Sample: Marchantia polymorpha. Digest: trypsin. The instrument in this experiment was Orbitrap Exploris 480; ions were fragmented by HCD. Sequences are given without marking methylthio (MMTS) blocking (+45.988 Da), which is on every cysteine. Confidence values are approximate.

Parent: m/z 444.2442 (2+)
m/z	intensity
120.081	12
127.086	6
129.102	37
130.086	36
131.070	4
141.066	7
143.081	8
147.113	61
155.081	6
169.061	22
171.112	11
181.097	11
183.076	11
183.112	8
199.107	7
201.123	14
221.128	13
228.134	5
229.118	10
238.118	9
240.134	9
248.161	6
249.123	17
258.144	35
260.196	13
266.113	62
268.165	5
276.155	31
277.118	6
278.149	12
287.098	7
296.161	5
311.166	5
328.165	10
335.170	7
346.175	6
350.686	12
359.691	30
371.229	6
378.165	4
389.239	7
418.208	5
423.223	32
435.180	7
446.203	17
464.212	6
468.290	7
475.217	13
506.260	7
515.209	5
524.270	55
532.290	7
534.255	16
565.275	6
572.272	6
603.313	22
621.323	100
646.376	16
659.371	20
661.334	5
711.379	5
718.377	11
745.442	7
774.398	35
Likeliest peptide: IDGNVELK
Assignment confidence: firm
Calculated mass: 886.4760 Da | Precursor error: -2.4 ppm | Intensity explained: 28% | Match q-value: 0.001 | Measured neutral mass: 886.474 Da
Marked peaks: {"129.102": "y1-H2O", "130.086": "y1-NH3", "147.113": "y1", "201.123": "a2", "229.118": "b2", "258.144": "a3", "260.196": "y2", "287.098": "internal DGN", "371.229": "y3-H2O", "389.239": "y3", "659.371": "y6", "774.398": "y7"}